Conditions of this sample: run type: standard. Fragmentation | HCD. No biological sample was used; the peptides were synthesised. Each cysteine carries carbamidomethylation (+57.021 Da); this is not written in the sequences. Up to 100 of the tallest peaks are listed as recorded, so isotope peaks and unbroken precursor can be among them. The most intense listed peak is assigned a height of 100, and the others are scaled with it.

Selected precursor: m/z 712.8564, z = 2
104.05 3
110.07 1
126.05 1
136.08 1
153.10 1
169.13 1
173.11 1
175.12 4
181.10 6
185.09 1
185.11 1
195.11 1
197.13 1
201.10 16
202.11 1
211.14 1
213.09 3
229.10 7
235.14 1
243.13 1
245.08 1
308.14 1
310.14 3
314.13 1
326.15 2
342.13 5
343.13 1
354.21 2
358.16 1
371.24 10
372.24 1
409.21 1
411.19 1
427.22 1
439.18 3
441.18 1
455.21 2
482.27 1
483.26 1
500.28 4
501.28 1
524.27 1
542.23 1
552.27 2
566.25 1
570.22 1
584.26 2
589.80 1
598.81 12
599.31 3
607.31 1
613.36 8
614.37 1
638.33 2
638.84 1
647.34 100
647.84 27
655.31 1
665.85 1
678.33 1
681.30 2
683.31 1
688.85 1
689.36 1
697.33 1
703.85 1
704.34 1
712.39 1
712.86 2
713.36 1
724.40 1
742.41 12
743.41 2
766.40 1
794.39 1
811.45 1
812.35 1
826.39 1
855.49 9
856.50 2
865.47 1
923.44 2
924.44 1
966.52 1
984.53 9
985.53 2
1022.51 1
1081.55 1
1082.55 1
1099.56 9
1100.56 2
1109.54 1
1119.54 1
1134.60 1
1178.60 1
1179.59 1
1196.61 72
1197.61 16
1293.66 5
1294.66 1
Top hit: MPPDEIEIEPVR
Match probability: 99%
Close rivals: none
Modified residues: none; Chemical formula: C62H101N15O21S; Monoisotopic mass: 1423.7017 Da; Intensity explained: 94%
Assigned peaks: y1 (175.12); y3 (371.24); y4 (500.28); y5 (613.36); y6 (742.41); y7 (855.49); y8 (984.53); y9 (1099.56); y10 (1196.61); y10++ (598.81); y11 (1293.66); y11++ (647.34); b2 (229.10); b3 (326.15); b4 (441.18); b5 (570.22); b6 (683.31); b7 (812.35); y3-NH3 (354.21); y4-H2O (482.27); y4-NH3 (483.26); y6-H2O (724.40); y8-H2O (966.52); y9-H2O (1081.55); y10-H2O (1178.60); y10-NH3 (1179.59); y10-H2O++ (589.80); y11-H2O++ (638.33); b3-H2O (308.14); a2 (201.10); a5 (542.23); a6 (655.31); precursor-H2O++ (703.85); precursor-NH3++ (704.34); precursor++ (712.86); internal PV-CO (169.13); internal PD-CO (185.09); internal PP (195.11); internal PV (197.13); internal PD (213.09); internal EI (243.13); internal DE (245.08); internal PPD (310.14); internal PDE (342.13); internal DEI (358.16); internal PPDE (439.18); internal PDEI (455.21); internal PPDEI (552.27); internal PDEIE (584.26); internal PPDEIE (681.30); internal PDEIEI (697.33); M immonium (104.05); a2 13C (202.11); internal PDE 13C (343.13); y3 13C (372.24); y4 13C (501.28); y10++ 13C (599.31); y5 13C (614.37); y11-H2O++ 13C (638.84); y11++ 13C (647.84); precursor++ 13C (713.36); y6 13C (743.41); y7 13C (856.50); y8 13C (985.53); y9-H2O 13C (1082.55); y9 13C (1100.56); y10 13C (1197.61); y11 13C (1294.66)